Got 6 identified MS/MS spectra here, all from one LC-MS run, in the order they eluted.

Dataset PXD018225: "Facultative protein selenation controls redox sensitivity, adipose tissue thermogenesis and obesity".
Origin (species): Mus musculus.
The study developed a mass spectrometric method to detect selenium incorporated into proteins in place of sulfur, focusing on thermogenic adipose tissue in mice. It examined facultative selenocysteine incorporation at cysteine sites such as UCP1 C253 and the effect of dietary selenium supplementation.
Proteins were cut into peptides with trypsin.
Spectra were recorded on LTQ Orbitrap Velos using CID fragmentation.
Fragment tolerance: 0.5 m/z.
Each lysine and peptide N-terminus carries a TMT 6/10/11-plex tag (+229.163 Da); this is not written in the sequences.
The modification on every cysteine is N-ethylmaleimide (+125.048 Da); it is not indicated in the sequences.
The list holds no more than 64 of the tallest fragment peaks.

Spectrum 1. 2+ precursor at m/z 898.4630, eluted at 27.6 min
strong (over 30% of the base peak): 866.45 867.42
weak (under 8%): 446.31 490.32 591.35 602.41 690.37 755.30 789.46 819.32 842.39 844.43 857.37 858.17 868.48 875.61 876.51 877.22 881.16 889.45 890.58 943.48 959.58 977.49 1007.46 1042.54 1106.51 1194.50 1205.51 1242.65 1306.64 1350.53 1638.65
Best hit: METVVTSPM[+15.9949]EGTIR 90%
Elemental formula: C72[13C]4H131N18[15N]O26S2 | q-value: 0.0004
Matched peaks: 446.31 (y4), 1007.46 (y9), 1106.51 (y10), 1306.64 (y12), 591.35 (b3), 690.37 (b4), 789.46 (b5), 977.49 (b7)

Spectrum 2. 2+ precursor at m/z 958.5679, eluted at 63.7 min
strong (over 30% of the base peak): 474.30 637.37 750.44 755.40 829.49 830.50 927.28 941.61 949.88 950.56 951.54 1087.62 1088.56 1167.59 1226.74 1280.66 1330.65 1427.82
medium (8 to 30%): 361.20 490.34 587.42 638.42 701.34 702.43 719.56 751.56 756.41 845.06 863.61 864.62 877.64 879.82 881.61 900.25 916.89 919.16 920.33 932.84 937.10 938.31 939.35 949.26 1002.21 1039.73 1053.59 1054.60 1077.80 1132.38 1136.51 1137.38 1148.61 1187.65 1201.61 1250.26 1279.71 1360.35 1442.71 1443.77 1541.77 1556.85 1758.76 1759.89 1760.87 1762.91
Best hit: MLLNQHSLLFGGK 99%
Elemental formula: C82[13C]8H148N20[15N]2O21S | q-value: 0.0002
Matched peaks: 490.34 (y3), 637.37 (y4), 750.44 (y5), 863.61 (y6), 950.56 (y7), 1087.62 (y8), 1442.71 (y11), 361.20 (b1), 474.30 (b2), 587.42 (b3), 701.34 (b4), 829.49 (b5), 1053.59 (b7), 1279.71 (b9), 1148.61 (b8-H2O), 949.88 (p-H2O++), 638.42 (y4 13C), 751.56 (y5 13C), 951.54 (y7 13C)

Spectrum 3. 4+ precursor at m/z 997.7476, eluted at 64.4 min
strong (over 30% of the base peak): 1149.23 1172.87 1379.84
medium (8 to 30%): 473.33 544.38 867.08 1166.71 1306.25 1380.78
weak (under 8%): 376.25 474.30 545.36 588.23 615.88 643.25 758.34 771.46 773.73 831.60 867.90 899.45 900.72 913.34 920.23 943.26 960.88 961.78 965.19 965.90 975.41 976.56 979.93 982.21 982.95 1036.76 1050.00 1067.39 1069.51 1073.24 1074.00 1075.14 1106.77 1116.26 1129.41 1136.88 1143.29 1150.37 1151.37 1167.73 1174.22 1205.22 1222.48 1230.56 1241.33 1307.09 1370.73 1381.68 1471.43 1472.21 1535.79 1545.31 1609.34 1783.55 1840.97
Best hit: DAPWTSNSSEKAPDM[+15.9949]SSSEEFPSFGAQVAPK 90%
Elemental formula: C166[13C]12H270N39[15N]3O59S | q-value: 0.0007
Matched peaks: 376.25 (y1), 473.33 (y2), 544.38 (y3), 643.25 (y4), 771.46 (y5), 899.45 (y7), 1230.56 (y10), 615.88 (y10++), 831.60 (b11++), 867.08 (b12++), 1306.25 (b20++), 1379.84 (b21++), 1545.31 (b24++), 1609.34 (b26++), 1172.87 (b29+++), 1370.73 (b21-H2O++), 474.30 (y2 13C), 545.36 (y3 13C)

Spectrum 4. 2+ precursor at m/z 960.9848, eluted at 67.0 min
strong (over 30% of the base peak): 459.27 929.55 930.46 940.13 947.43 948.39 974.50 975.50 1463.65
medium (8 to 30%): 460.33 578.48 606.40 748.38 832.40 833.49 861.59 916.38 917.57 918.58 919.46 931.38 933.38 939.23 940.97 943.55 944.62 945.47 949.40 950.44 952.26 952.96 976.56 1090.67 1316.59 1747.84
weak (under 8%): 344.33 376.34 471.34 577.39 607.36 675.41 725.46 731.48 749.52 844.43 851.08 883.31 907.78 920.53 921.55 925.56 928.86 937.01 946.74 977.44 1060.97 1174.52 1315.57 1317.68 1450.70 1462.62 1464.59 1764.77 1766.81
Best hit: NDFPEDPEFEVVVR 90%
Elemental formula: C84[13C]4H130N19[15N]O28 | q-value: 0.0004
Matched peaks: 748.38 (y6), 974.50 (y8), 1315.57 (y11), 1462.62 (y12), 344.33 (b1), 459.27 (b2), 606.40 (b3), 832.40 (b5), 947.43 (b6), 731.48 (y6-NH3), 929.55 (b6-H2O), 675.41 (a4), 919.46 (a6), 952.26 (p-H2O++), 952.96 (p-NH3++), 460.33 (b2 13C), 607.36 (b3 13C), 749.52 (y6 13C), 930.46 (b6-H2O 13C)

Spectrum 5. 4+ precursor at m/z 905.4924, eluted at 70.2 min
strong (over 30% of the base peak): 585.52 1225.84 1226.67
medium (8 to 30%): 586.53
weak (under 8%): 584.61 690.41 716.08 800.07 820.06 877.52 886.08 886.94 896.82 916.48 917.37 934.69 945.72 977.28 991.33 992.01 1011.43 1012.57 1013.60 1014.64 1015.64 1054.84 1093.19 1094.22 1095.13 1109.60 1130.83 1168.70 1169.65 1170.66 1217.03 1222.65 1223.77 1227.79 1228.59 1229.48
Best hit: IPEQSVLLLHACAHNPTGVDPRPEQWK 90%
Elemental formula: C157[13C]8H258N42[15N]2O45S | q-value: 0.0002
Matched peaks: 916.48 (y5), 1169.65 (y7), 585.52 (y7++), 820.06 (y12++), 1093.19 (y26+++), 1222.65 (b9), 991.33 (b15++), 1225.84 (b20++), 977.28 (b24+++), 917.37 (y5 13C), 1170.66 (y7 13C), 1223.77 (b9 13C)

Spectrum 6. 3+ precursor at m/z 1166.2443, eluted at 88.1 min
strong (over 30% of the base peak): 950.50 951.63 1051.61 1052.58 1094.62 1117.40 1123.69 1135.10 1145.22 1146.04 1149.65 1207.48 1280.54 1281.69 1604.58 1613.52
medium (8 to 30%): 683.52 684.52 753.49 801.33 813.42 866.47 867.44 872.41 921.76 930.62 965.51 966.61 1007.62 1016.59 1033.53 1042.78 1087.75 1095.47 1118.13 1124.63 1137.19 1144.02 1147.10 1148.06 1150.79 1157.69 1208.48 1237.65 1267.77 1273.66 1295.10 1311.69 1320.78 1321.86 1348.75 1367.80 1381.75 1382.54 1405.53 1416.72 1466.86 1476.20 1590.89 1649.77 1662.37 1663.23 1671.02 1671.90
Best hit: STEESLSEDAFTESELSPIREELLSSEPR 90%
Elemental formula: C145[13C]4H239N36[15N]O59 | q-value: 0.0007
Matched peaks: 801.33 (y7), 930.62 (y8), 813.42 (y14++), 921.76 (y16++), 1267.77 (y22++), 1367.80 (y24++), 1476.20 (y26++), 1590.89 (y28++), 1207.48 (b9), 1348.75 (b22++), 1405.53 (b23++), 1613.52 (b27++), 1208.48 (b9 13C)